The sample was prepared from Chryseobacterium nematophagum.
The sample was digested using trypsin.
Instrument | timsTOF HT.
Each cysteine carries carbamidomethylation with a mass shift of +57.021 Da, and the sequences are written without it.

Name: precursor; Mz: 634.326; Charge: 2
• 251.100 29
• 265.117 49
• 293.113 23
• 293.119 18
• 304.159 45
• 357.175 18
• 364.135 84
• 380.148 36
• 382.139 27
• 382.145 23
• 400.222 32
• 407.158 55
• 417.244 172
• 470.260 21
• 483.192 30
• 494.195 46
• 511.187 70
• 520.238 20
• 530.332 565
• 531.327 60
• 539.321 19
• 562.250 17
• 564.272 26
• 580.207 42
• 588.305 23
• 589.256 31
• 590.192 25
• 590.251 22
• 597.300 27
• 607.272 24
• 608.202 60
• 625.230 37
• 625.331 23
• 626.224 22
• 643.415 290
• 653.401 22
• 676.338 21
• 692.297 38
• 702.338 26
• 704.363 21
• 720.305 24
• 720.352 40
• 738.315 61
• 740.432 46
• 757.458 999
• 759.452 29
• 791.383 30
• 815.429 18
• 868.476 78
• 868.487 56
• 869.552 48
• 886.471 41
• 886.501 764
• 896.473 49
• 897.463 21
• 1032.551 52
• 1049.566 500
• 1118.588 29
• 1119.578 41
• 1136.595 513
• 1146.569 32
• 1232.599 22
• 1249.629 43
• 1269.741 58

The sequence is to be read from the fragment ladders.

The precursor appears at m/z 634.326 with charge 2+; its neutral mass is 1266.637 Da.

Here is the y series, read from the C-terminus and starting from water plus a proton (19.018):
y2 304.159: +285.141 = perhaps E + R, or V + W (order unknown)
y3 417.244: +113.085 = L/I
y4 530.332: +113.088 = L/I
y5 643.415: +113.083 = L/I
y6 757.458: +114.043 = N
y7 886.501: +129.043 = E
y8 1049.566: +163.065 = Y
y9 1136.595: +87.029 = S
Remainder from the last y ion to MH+: 131.05 = M

b series (read from the N-terminus; start 1.007, a proton):
b? 382.145: +381.138 = a gap, left open
b? 511.187: +129.042 = E
b? 625.230: +114.043 = N
b? 738.315: +113.085 = L/I

These steps get as far as MSYENLLL(285.141 Da), leaving the gaps open. L = Leu or Ile.

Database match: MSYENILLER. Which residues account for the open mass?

285.141 = ER (calculated 285.144)
The peptide's calculated mass is 1266.628 Da.

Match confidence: 99%
Annotated peaks: 265.12: int YE-CO | 293.11: int YE | 304.16: y2 | 357.18: int ENI | 364.14: b3-H2O | 380.15: int SYE | 382.15: b3 | 400.22: y3-NH3 | 407.16: int YEN | 417.24: y3 | 470.26: int ENIL | 483.19: a4 | 511.19: b4 | 520.24: int YENI | 530.33: y4 | 608.20: b5-NH3 | 625.23: b5 | 643.42: y5 | 720.31: b6-H2O | 738.32: b6 | 740.43: y6-NH3 | 757.46: y6 | 868.49: y7-H2O | 886.50: y7 | 1049.57: y8 | 1118.59: y9-H2O | 1119.58: y9-NH3 | 1136.60: y9